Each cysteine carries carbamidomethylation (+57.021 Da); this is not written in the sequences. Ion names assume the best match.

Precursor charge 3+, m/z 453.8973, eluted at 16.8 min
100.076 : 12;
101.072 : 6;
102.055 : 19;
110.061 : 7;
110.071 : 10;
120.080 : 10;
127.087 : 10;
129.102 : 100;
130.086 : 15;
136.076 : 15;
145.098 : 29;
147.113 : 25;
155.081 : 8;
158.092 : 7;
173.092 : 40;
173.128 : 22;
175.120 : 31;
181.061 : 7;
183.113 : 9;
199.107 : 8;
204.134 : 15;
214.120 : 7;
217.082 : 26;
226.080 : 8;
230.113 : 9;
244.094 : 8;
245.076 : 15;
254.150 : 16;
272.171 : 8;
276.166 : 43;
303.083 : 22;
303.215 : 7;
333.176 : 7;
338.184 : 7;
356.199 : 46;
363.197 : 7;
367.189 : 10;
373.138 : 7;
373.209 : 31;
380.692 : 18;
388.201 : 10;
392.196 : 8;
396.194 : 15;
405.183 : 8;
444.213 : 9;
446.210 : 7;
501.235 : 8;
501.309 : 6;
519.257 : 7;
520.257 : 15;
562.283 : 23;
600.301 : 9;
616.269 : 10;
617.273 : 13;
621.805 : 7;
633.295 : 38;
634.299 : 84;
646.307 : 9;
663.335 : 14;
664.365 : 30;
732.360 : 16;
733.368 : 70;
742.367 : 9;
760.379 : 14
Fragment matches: 147.113: y1 +K; 204.134: y2 +G; 333.176: y3 +E; 562.283: y5 +TQ; 663.335: y6 +T; 760.379: y7 +P; 380.692: y7²⁺; 600.301: b5; 129.102: y1-H2O; 130.086: y1-NH3; 444.213: y4-NH3; 646.307: y6-NH3; 742.367: y7-H2O; 621.805: y11-H2O²⁺; 101.072: Q immonium; 102.055: E immonium
Interpretation: VKNEEPTTQEGK, firm, 99%
Chemical formula: C56H94N16O23
Theoretical neutral mass: 1358.6678 Da
Precursor error: +1.7 ppm
Explained intensity: 26%
Source protein: Cytospin-B (SPECC1, Q5M775)
Species: Homo sapiens
Precursor neutral mass: 1358.670 Da
Residues the ladder does not order: V1-E5, T8-Q9

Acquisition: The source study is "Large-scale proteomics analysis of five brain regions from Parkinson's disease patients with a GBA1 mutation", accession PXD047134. Sample source (organism): Homo sapiens. Experimental condition: material: brain tissue; clinical group: idiopathic Parkinson's disease. Proteins were subjected to digestion with trypsin. Fragmentation: HCD; instrument: Q Exactive HF.